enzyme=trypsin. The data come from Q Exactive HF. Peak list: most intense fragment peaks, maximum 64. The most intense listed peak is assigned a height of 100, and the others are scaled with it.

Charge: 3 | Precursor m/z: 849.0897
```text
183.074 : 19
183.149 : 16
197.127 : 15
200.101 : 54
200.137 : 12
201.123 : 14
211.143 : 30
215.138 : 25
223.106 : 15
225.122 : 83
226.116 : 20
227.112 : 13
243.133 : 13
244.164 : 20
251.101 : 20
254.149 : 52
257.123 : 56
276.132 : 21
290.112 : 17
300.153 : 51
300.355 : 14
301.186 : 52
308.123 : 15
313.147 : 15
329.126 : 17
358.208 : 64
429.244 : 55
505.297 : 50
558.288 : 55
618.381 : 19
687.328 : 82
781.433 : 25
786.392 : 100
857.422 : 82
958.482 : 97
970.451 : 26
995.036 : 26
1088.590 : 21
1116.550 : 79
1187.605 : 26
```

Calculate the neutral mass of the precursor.
The calculation (m/z − 1.00728) × 3 returns 2544.247 Da.

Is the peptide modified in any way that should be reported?
None to report.

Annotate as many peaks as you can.
- y2 +PK, 244.164
- y3 +G, 301.186
- y4 +G, 358.208
- y5 +A, 429.244
- y6 +E, 558.288
- y7 +E, 687.328
- y8 +V, 786.392
- y9 +A, 857.422
- y10 +T, 958.482
- y12 +SA, 1116.550
- b2 +YS, 251.101
- b3 +G, 308.123
- b9, 970.451
- b3-18, 290.112
- a2, 223.106
- int. VT, 201.123
- int. FQ, 276.132
- int. ADL, 300.153

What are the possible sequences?
- YSGVTYADLFQLASATAVEEAGGPK: 99%

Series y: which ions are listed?
y2, y3, y4, y5, y6, y7, y8, y9, y10 and y12.

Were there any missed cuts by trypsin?
None.

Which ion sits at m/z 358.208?
At m/z 358.208: y4, corresponding to the last 4 residues (GGPK), charge 1+.